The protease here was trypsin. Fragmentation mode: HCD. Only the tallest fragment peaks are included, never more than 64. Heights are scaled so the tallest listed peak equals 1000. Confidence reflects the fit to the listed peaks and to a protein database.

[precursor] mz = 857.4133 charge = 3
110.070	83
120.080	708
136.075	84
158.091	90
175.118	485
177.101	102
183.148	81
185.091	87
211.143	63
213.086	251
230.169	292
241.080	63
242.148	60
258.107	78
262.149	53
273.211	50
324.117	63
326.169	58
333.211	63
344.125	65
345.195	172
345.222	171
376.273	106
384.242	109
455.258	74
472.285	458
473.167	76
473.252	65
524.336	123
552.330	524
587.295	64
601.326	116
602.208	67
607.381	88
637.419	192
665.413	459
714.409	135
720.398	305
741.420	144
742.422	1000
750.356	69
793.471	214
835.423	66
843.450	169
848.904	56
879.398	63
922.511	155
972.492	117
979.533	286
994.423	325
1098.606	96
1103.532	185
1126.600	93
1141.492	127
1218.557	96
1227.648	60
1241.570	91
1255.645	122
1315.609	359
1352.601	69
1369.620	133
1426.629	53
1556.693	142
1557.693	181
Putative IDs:
1) [+229.1629]-PGPAIQEGFEPDMEELEPISR: 90%
Modifications: a TMT 6/10/11-plex tag on the N-terminus
Formula: C110[13C]4H177N26[15N]O38S
Share of listed intensity explained: 62%
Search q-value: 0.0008
Order not fixed by the main ion series: P1-G2, P3-A4, P18-I19
Identified fragments:
110.070	83 <?>
120.080	708 <immonium F>
136.075	84 <?>
158.091	90 <y1-NH3>
175.118	485 <y1>
177.101	102 <?>
183.148	81 <internal PI-CO>
185.091	87 <internal PD-CO>
211.143	63 <internal PI>
213.086	251 <internal PD>
230.169	292 <intact tag>
241.080	63 <?>
242.148	60 <internal IQ>
258.107	78 <internal QE>
262.149	53 <y2>
273.211	50 <?>
324.117	63 <?>
326.169	58 <?>
333.211	63 <?>
344.125	65 <internal PDM>
345.195	172 <?>
345.222	171 <?>
376.273	106 <?>
384.242	109 <b2>
455.258	74 <y4-NH3>
472.285	458 <y4>
473.167	76 <internal EPDM>
473.252	65 <?>
524.336	123 <a4>
552.330	524 <b4>
587.295	64 <?>
601.326	116 <y5>
602.208	67 <internal PDMEE>
607.381	88 <?>
637.419	192 <a5>
665.413	459 <b5>
714.409	135 <y6>
720.398	305 <?>
741.420	144 <?>
742.422	1000 <?>
750.356	69 <?>
793.471	214 <b6>
835.423	66 <?>
843.450	169 <y7>
848.904	56 <?>
879.398	63 <?>
922.511	155 <b7>
972.492	117 <y8>
979.533	286 <b8>
994.423	325 <?>
1098.606	96 <a9>
1103.532	185 <y9>
1126.600	93 <b9>
1141.492	127 <?>
1218.557	96 <y10>
1227.648	60 <a10>
1241.570	91 <?>
1255.645	122 <b10>
1315.609	359 <y11>
1352.601	69 <?>
1369.620	133 <?>
1426.629	53 <y12-H2O>
1556.693	142 <?>
1557.693	181 <?>